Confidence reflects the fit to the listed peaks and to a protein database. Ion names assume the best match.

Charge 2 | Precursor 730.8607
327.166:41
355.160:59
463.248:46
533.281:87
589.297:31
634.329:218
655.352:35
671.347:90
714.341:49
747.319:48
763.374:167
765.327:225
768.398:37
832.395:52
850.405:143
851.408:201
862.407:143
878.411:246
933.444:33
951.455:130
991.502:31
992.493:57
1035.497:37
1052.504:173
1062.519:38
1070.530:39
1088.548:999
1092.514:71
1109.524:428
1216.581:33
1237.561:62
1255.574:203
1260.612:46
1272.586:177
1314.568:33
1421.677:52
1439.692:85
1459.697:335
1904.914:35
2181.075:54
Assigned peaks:
* 765.327 = y7
* 878.411 = y8 +L
* 991.502 = y9 +L
* 1088.548 = y10 +P
* 747.319 = y7-H2O
* 1070.530 = y10-H2O
* 355.160 = b4-H2O
Candidate: GVSEPLLETDTGDK (prob. 0.90)
Molecular formula: C61H101N15O26 | Mass error: +1.8 ppm | Bond coverage: 4 of 13 | Observed mass: 1459.707 Da

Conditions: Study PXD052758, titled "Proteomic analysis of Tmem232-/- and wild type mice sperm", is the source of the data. Sample organism: Mus musculus. The protease used was trypsin. Measured on timsTOF Pro. These are deconvoluted peaks, so an ion of higher charge, the precursor included, can appear at its 1+ m/z.